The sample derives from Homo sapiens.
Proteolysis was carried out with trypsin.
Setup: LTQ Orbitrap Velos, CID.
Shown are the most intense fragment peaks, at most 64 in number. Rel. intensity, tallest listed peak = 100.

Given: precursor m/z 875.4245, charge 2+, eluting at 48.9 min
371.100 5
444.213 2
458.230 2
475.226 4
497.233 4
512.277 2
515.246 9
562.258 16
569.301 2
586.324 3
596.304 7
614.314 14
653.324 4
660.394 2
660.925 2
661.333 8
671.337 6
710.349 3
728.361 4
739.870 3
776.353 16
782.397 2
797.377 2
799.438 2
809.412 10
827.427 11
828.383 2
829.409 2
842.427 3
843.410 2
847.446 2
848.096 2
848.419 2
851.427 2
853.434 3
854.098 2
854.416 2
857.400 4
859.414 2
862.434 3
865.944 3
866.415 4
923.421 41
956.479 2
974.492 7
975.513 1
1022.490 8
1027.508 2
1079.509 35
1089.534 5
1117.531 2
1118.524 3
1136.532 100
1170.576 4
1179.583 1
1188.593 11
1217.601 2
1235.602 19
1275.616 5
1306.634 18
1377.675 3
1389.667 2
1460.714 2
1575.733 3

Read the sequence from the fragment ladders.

For precursor m/z 875.4245 and charge 2+: neutral mass 1748.834 Da.

y series from the C-terminal end, starting value H2O + H+ (19.018):
y ion 475.226: +456.208 = an unresolved gap
y ion 562.258: +87.032 = S
y ion 661.333: +99.075 = V
y ion 776.353: +115.020 = D
y ion 923.421: +147.068 = F
y ion 1022.490: +99.069 = V
y ion 1079.509: +57.019 = G
y ion 1136.532: +57.023 = G
y ion 1235.602: +99.070 = V
y ion 1306.634: +71.032 = A
y ion 1377.675: +71.041 = A
Last y ion to whole peptide (MH+): 372.17 = perhaps W + W

Stepping through the b ions from the N-terminus, beginning from a proton (1.007):
b ion 444.213: +443.206 = an unresolved gap
b ion 515.246: +71.033 = A
b ion 614.314: +99.068 = V
b ion 671.337: +57.023 = G
b ion 728.361: +57.024 = G
b ion 827.427: +99.066 = V
b ion 974.492: +147.065 = F
b ion 1089.534: +115.042 = D
b ion 1188.593: +99.059 = V
b ion 1275.616: +87.023 = S
b ion 1389.667: +114.051 = N
b ion 1460.714: +71.047 = A
b ion 1575.733: +115.019 = D
What remains between the final b ion and the whole peptide (MH+, less water)? 156.10 = R

Combined: [gap 372.17]AAVGGVFDVSNADR. These steps give only the mass of each gap.

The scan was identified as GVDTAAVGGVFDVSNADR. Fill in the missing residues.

372.17 Da is GVDT, whose residues add up to 372.164.
Peptide mass: 1748.833 Da (calculated).

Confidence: 99%
Ions assigned: 444.213 (b5), 475.226 (y4), 497.233 (b6-H2O), 515.246 (b6), 562.258 (y5), 596.304 (b7-H2O), 614.314 (b7), 653.324 (b8-H2O), 661.333 (y6), 671.337 (b8), 710.349 (b9-H2O), 728.361 (b9), 739.870 (y15^2), 776.353 (y7), 797.377 (y16^2), 809.412 (b10-H2O), 827.427 (b10), 866.415 (parent-H2O^2), 923.421 (y8), 956.479 (b11-H2O), 974.492 (b11), 1022.490 (y9), 1079.509 (y10), 1089.534 (b12), 1118.524 (y11-H2O), 1136.532 (y11), 1170.576 (b13-H2O), 1188.593 (b13), 1217.601 (y12-H2O), 1235.602 (y12), 1275.616 (b14), 1306.634 (y13), 1377.675 (y14), 1389.667 (b15), 1460.714 (b16), 1575.733 (b17)